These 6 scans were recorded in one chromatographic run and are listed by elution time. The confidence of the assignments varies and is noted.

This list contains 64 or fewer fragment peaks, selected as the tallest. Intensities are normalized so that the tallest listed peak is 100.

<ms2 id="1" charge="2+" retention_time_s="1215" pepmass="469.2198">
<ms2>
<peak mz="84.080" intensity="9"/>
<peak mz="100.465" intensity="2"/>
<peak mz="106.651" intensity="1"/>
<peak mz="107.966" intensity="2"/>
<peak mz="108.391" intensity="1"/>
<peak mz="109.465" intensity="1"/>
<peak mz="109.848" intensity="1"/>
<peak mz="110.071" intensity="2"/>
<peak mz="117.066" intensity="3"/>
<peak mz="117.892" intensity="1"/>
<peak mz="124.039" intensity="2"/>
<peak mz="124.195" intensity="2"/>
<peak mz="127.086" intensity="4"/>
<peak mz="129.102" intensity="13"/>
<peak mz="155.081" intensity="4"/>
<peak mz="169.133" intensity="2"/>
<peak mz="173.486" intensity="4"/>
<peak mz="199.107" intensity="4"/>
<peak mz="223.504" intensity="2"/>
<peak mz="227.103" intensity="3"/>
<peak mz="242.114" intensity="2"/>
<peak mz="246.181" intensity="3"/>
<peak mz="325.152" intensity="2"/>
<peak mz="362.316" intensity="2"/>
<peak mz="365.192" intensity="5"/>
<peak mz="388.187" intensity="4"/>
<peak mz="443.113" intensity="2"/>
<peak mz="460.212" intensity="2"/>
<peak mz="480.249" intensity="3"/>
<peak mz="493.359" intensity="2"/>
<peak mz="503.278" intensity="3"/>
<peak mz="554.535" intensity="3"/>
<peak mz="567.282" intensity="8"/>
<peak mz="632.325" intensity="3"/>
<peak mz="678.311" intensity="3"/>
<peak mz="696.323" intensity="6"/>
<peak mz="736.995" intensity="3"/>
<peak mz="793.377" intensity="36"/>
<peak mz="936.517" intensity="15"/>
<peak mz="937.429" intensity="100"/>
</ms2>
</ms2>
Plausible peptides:
1) SGPESSM(+15.99)KV [secure]
Formula: C37H64N10O16S
Calculated mass: 936.4222 Da
Precursor error: +3.0 ppm
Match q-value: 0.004
Assigned peaks: 937.429 (prec), 793.377 (y7), 84.080 (immonium K-NH3), 567.282 (y5), 696.323 (y6), 388.187 (y7-H2O²⁺), 678.311 (y6-H2O), 480.249 (y4), 632.325 (y6-CH4SO), 117.066 (a2), 246.181 (y2), 460.212 (prec-H2O²⁺), 242.114 (b3)

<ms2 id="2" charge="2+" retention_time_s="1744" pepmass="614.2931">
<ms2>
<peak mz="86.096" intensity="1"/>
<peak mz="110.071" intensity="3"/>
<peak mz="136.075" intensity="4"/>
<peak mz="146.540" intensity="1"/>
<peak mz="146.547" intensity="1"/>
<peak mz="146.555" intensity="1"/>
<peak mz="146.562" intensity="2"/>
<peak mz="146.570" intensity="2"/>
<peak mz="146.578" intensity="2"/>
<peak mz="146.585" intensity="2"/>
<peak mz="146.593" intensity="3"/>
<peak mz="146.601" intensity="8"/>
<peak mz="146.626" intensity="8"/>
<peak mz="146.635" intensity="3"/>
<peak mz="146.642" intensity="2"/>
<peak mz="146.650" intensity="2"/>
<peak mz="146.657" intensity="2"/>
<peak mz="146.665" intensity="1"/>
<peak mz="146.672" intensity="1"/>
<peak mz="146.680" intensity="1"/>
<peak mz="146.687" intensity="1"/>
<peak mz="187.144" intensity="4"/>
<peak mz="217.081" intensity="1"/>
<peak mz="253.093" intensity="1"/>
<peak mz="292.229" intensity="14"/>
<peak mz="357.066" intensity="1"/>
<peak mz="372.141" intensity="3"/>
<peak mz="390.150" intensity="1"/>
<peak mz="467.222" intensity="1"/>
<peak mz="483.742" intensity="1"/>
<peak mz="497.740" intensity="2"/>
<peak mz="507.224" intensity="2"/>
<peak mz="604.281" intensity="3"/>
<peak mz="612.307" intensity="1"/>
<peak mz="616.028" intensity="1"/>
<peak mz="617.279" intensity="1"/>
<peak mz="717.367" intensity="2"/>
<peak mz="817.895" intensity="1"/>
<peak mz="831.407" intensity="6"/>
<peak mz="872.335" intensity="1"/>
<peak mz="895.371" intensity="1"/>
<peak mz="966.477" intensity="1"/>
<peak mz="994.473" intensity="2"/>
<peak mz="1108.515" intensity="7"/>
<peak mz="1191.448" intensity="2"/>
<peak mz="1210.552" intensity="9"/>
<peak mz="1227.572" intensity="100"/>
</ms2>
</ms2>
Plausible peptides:
1) TIHDHINYNT [secure]
Formula: C53H78N16O18
Calculated mass: 1226.5680 Da
Precursor error: +3.0 ppm
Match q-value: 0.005
Assigned peaks: 1227.572 (prec), 1108.515 (b9), 831.407 (b7), 187.144 (a2), 136.075 (immonium Y), 604.281 (b5), 110.071 (immonium H), 994.473 (b8), 717.367 (b6), 497.740 (b8²⁺), 507.224 (y8²⁺), 966.477 (a8), 467.222 (b4), 86.096 (immonium L/I), 217.081 (y2-NH3)

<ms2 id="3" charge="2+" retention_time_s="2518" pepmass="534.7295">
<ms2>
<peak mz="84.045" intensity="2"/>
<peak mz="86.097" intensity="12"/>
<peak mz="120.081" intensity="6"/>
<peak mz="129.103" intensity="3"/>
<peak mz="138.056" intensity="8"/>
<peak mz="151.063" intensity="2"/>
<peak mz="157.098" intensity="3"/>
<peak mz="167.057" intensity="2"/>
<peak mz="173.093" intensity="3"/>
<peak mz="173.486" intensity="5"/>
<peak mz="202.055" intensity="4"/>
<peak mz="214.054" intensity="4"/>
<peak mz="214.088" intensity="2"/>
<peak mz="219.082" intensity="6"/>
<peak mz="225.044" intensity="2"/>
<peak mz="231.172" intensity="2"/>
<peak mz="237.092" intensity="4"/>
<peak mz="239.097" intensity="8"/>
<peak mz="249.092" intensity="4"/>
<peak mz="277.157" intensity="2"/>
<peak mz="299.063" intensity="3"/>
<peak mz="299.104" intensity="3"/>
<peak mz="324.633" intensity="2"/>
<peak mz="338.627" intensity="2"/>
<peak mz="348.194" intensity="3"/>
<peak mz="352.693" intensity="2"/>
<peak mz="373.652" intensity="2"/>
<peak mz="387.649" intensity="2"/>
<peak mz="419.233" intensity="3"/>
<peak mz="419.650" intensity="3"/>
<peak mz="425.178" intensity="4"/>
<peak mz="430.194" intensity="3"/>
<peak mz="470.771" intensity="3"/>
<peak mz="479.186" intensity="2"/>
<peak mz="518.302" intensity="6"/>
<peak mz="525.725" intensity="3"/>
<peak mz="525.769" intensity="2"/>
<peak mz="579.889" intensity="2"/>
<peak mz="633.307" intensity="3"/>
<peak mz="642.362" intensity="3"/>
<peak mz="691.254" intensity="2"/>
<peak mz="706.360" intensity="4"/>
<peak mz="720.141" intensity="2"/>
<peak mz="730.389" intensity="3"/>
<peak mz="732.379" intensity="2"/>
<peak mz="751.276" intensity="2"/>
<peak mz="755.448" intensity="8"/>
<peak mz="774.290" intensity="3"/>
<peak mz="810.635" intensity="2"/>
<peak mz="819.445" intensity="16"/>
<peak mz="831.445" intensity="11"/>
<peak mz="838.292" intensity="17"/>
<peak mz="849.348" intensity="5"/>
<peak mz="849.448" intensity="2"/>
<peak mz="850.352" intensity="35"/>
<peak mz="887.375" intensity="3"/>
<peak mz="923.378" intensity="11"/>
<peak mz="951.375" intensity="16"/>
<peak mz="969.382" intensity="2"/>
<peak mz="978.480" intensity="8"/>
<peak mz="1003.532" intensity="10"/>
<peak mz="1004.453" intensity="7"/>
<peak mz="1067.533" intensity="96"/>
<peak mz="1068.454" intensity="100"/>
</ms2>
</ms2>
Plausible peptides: none found

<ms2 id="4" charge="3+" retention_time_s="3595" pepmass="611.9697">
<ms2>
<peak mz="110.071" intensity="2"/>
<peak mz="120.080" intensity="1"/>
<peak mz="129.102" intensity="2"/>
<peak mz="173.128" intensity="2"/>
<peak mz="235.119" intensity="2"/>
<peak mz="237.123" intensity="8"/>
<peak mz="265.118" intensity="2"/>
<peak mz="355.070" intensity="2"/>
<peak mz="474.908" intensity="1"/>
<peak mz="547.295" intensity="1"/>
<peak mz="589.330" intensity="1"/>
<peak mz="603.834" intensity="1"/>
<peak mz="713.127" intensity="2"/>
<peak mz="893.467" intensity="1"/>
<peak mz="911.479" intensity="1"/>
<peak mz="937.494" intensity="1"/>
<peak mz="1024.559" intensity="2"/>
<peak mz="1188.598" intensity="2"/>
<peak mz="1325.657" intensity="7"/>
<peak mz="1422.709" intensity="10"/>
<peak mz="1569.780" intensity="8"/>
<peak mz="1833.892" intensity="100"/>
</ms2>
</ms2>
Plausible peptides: no confident match

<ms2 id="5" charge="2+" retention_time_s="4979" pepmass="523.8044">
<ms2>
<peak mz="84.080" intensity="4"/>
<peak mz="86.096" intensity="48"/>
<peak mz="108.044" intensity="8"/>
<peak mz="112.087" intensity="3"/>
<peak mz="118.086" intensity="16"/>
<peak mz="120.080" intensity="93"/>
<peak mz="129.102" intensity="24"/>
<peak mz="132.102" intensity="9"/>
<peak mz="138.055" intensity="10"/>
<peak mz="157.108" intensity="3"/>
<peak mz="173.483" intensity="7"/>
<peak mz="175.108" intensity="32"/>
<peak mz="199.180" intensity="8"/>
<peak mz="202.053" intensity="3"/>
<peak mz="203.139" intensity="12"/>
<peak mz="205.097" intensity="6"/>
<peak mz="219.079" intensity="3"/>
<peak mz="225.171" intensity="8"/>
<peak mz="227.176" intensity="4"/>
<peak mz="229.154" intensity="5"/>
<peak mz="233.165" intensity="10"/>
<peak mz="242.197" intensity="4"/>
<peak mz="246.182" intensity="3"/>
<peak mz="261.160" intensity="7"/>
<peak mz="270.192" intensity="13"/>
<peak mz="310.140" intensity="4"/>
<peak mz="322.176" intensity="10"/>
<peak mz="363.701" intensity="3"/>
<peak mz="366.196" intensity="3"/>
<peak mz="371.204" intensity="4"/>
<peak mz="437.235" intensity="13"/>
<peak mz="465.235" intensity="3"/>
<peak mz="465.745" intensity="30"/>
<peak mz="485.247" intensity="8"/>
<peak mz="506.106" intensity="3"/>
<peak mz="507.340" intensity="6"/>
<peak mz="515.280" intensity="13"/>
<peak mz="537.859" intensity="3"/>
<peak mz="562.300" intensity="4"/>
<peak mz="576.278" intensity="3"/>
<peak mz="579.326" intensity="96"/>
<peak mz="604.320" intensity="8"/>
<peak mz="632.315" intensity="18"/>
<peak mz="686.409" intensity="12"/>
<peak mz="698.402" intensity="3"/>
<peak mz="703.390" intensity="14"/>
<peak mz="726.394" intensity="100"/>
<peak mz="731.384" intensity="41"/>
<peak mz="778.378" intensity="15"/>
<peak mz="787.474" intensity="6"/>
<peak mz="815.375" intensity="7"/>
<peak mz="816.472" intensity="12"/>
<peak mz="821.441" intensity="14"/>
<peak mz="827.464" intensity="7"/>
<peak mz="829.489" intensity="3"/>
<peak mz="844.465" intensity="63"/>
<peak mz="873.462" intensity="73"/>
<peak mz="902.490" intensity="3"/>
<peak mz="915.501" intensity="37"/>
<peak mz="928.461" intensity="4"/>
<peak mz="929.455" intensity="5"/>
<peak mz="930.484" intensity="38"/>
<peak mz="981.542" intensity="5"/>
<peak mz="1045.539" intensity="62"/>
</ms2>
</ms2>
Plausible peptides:
1) RVDNFVIAL [probable]
Formula: C48H79N13O13
Calculated mass: 1045.5920 Da
Precursor error: +2.1 ppm
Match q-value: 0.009
Assigned peaks: 120.080 (immonium F), 844.465 (b7), 86.096 (immonium L/I), 731.384 (b6), 915.501 (b8), 632.315 (b5), 703.390 (a6), 816.472 (a7), 203.139 (y2), 132.102 (y1), 604.320 (a5), 485.247 (b4), 371.204 (b3), 112.087 (immonium R-NH3), 366.196 (b6²⁺)
Likely interfering peptide: RLPPDFFGV [z=2] - 118.086 (y1), 175.108 (y2), 270.192 (b2), 322.176 (y3), 579.326 (b5), 726.394 (b6), 778.378 (y7), 873.462 (b7), 930.484 (b8)

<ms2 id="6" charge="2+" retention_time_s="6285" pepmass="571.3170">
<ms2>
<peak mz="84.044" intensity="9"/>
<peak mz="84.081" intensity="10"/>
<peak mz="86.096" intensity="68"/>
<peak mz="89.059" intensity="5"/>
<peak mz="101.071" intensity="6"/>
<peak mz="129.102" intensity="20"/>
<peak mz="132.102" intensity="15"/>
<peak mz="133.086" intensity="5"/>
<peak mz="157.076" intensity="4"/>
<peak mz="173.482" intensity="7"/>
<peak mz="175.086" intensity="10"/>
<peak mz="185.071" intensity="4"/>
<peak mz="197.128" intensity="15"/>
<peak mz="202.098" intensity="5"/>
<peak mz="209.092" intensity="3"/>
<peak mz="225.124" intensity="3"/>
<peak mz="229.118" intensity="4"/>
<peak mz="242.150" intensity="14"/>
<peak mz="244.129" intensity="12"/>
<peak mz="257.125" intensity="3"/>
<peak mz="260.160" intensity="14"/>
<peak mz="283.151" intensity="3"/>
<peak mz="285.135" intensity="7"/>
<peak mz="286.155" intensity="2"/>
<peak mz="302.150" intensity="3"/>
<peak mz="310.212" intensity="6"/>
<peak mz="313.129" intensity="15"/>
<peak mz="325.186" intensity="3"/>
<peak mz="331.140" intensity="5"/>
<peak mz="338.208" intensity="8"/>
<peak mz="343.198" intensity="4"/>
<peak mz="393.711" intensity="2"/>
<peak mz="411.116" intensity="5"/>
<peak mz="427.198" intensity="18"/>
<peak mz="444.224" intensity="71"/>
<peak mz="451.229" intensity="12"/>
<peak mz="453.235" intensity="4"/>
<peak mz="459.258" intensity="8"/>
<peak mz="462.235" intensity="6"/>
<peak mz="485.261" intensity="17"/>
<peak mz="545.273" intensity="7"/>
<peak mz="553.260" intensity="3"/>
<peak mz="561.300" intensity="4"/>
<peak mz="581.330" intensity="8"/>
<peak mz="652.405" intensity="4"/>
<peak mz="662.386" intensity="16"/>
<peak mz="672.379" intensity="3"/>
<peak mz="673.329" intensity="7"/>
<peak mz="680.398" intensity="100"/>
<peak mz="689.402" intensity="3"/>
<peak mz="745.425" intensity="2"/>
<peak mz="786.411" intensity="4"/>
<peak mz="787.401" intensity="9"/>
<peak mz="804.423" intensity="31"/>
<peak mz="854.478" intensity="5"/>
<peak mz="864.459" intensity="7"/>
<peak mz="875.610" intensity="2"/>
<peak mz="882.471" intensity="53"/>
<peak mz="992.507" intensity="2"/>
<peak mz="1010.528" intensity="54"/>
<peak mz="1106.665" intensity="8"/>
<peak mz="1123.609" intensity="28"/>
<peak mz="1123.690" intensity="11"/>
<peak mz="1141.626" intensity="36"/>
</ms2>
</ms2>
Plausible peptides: no peptide assigned

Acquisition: This sample is of Homo sapiens origin. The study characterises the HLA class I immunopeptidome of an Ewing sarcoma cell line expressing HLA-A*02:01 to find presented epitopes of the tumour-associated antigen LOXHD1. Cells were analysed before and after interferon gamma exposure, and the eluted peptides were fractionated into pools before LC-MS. Sample conditions: run type: fraction series; strain: SK-N-MC expressing HLA-A*02:01; material: cells; health: Ewing sarcoma; treatment: untreated; extract: HLA class I peptides (bb7.2 immunoprecipitation); fraction: 2. Which protease was used? None; the peptides were measured undigested. The mass spectrometer used for acquisition was Orbitrap Fusion.